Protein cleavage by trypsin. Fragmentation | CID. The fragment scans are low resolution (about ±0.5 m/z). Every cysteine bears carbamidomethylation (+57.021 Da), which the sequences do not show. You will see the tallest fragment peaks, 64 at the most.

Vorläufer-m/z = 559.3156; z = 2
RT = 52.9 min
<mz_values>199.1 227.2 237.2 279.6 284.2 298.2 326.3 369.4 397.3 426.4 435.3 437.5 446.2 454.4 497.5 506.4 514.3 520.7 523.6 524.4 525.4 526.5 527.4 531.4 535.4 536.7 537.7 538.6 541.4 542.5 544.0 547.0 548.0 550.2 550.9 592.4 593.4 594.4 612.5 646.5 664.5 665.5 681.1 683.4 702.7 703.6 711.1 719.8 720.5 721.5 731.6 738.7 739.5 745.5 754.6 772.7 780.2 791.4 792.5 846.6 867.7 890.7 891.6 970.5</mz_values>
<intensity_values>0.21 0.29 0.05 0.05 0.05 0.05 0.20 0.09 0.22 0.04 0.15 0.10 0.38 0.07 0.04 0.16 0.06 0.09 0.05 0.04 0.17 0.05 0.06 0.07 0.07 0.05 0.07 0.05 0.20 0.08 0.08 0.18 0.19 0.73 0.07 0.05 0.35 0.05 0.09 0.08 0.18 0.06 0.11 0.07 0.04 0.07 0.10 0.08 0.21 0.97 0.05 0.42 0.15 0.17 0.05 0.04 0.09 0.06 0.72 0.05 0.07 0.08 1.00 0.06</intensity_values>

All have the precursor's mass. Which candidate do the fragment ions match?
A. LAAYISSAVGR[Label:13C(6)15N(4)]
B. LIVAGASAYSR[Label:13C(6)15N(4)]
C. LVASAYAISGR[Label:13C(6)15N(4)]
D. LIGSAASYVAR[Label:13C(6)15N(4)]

The answer is B.

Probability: 0.99
Peak identities: 199.1 = a2, 227.2 = b2, 326.3 = b3, 369.4 = a4, 426.4 = a5, 435.3 = y3, 446.2 = y9²⁺, 454.4 = b5, 497.5 = a6, 506.4 = y4, 525.4 = b6, 526.5 = b6 isotope, 550.2 = precursor-H2O²⁺, 593.4 = y5, 612.5 = b7, 646.5 = y6-H2O, 664.5 = y6, 683.4 = b8, 721.5 = y7, 792.5 = y8, 846.6 = b9, 891.6 = y9